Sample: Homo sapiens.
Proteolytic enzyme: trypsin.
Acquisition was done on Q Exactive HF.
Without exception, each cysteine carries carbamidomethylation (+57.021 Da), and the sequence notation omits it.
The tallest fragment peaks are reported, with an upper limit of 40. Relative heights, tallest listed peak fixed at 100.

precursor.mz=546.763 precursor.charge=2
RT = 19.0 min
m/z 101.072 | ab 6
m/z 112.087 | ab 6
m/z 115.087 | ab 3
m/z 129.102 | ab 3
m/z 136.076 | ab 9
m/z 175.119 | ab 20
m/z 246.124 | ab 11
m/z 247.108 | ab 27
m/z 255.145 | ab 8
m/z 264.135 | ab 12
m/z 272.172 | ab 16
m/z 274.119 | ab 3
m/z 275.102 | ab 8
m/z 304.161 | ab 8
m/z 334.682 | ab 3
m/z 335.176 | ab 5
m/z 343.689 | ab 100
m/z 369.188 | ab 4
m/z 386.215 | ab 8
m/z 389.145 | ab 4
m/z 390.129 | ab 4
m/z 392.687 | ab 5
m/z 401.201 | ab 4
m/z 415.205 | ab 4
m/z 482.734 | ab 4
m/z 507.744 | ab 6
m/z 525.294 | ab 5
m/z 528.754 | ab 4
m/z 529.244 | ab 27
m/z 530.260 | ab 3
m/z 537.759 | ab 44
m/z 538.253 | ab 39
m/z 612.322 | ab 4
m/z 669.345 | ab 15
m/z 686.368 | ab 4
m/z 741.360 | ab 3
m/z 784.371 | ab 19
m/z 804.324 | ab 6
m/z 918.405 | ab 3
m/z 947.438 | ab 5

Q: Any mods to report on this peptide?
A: No, none to report.

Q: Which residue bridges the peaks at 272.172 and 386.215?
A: The spacing comes out at 114.043. That corresponds to asparagine (N), residue mass 114.043.

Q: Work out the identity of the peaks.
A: y1 +R = 175.119 | y2 +P = 272.172 | y3 +N = 386.215 | y6 +GSR = 686.368 | y6(2+) = 343.689 | y7(2+) +D = 401.201 | y8(2+) +Y = 482.734 | b8 = 918.405 | y2-NH3 = 255.145 | y3-NH3 = 369.188 | y4-NH3 = 525.294 | y5-NH3 = 612.322 | y6-NH3 = 669.345 | y6-H2O(2+) = 334.682 | y6-NH3(2+) = 335.176 | y7-NH3 = 784.371 | y7-NH3(2+) = 392.687 | y8-NH3 = 947.438 | b2-H2O = 274.119 | b2-NH3 = 275.102 | b3-H2O = 389.145 | b3-NH3 = 390.129 | b7-NH3 = 804.324 | a1 = 101.072 | a2 = 264.135 | precursor-H2O(2+) = 537.759 | precursor-NH3(2+) = 538.253 | internal-GSRN = 415.205 | imm. R-NH3 = 112.087 | imm. Y = 136.076

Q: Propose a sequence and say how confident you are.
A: QYDGSRNPR 99%

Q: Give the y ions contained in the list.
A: y1, y2, y3, y6, y7 and y8.

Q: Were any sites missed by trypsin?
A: 1, on the C-terminal side of R6.

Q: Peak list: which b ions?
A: b8.

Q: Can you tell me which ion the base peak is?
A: Peak at m/z 343.689, assigned y6(2+): the last 6 residues (GSRNPR), charge 2+.